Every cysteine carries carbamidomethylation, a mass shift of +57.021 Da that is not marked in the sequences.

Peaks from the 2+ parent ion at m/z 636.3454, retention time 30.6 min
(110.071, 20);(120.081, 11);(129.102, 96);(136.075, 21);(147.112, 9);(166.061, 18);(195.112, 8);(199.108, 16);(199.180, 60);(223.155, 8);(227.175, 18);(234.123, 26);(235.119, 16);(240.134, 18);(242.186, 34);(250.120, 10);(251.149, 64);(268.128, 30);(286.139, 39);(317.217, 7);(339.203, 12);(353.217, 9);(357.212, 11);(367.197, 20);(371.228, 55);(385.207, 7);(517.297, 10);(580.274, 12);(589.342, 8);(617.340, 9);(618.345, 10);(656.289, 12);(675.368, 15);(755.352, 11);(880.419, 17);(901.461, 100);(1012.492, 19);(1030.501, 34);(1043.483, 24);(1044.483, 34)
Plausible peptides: {"IKEPESAAEAVK": "99%"}
Theoretical neutral mass: 1270.6769 Da; Precursor mass error: -0.5 ppm; Share of listed intensity explained: 40%; Cleavages seen: 6 of 11; Protein match: ATP-dependent clpX-like chaperone, mitochondrial (CLPX, O76031); Location: 147-158; Species: Homo sapiens; Precursor neutral mass: 1270.676 Da; Residues whose order the peaks leave open: I1-K2, P4-E5, S6-A7, A8-E9, A10-V11
Fragment matches: y1 147.112, y3 317.217, y5 517.297, y7 675.368, y9 901.461, y10 1030.501, b2 242.186, b3 371.228, y1-H2O 129.102, y10-H2O 1012.492, b3-H2O 353.217

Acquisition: Organism: Homo sapiens. Which fragmentation method? HCD.